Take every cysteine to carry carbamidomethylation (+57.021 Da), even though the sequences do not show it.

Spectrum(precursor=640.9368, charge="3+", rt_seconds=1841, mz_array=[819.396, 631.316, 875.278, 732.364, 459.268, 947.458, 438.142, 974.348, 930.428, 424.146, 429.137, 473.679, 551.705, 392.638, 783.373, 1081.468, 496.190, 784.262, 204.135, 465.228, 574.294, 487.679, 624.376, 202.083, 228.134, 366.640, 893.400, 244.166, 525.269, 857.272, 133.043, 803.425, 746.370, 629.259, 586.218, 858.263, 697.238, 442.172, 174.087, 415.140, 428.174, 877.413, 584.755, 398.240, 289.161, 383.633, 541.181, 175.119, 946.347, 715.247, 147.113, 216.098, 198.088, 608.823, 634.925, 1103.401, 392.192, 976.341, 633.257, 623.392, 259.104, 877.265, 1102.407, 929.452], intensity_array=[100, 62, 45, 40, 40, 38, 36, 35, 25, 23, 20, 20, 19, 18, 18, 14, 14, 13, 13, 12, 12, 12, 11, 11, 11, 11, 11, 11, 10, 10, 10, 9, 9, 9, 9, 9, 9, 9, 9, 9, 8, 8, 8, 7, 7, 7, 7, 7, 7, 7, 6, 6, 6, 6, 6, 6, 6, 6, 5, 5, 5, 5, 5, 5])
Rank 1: CN[Deamidated]GHASSCVQSTGDGINR (prob. 0.95)
Molecular formula: C72H117N27O31S2 | Calculated monoisotopic mass: 1919.7850 Da | Precursor mass error: +1.8 ppm | Share of listed intensity explained: 63% | Cleavages seen: 11 of 17 | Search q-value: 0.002 | Protein: Lam-2 (WBGene00276112, A0A2A6CR85)
Fragment matches: 133.043 a1, 175.119 y1, 198.088 internal QS-H2O, 216.098 internal QS, 228.134 internal VQ, 289.161 y2, 429.137 b8-H2O++, 438.142 b8++, 459.268 y4, 465.228 y9-H2O++, 487.679 b9++, 541.181 b5, 551.705 b10++, 574.294 y5, 586.218 b11-H2O++, 631.316 y6, 634.925 prec-H2O+++, 697.238 b7-H2O, 715.247 b7, 732.364 y7, 819.396 y8, 857.272 b8-H2O, 875.278 b8, 929.452 y9-H2O, 930.428 y9-NH3, 946.347 a9, 947.458 y9, 974.348 b9, 1102.407 b10

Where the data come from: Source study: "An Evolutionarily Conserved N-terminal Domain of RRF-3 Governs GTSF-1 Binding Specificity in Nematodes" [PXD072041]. Species in the dataset: Caenorhabditis briggsae and Pristionchus pacificus. Gravid adult lysate immunoprecipitation; short SDS-PAGE run, in-gel trypsin digestion, StageTip desalting; nano-LC C18 94 min gradient on Q Exactive Plus, top 10 data-dependent acquisition, label-free quantification with MaxQuant. Conditions of this sample: material: whole animals (gravid adults); genotype: wild type; treatment: IgG control (rabbit IgG); time: adult; extract: immunoprecipitation. Proteins were cut into peptides with trypsin. The instrument was Q Exactive Plus, and the fragmentation method was HCD.